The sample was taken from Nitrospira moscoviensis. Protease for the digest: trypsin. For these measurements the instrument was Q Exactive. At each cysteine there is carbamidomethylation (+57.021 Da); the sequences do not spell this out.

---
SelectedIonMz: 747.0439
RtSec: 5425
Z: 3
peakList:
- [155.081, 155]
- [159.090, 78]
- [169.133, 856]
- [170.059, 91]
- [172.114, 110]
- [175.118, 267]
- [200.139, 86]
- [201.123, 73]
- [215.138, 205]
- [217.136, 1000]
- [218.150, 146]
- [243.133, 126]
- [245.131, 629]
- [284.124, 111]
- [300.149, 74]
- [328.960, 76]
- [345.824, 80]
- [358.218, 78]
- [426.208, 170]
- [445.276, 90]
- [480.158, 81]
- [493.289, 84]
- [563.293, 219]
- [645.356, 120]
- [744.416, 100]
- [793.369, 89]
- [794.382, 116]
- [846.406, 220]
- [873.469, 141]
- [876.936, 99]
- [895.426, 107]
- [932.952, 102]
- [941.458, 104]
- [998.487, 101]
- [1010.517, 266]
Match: IMIEGEQDSLIHEVAENLAK - 90%
Elemental formula: C96H159N25O34S
Calculated mass: 2238.1202 Da
Cleavages seen: 9 of 19
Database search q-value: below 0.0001
Peak labels: 200.14 -> y2-H2O; 201.12 -> y2-NH3; 215.14 -> int. IE-CO; 217.14 -> a2; 218.15 -> y2; 243.13 -> int. IE; 245.13 -> b2; 358.22 -> b3; 445.28 -> y4; 645.36 -> y6; 744.42 -> y7; 873.47 -> y8; 876.94 -> y16++; 932.95 -> y17-NH3++; 941.46 -> y17++; 1010.52 -> y9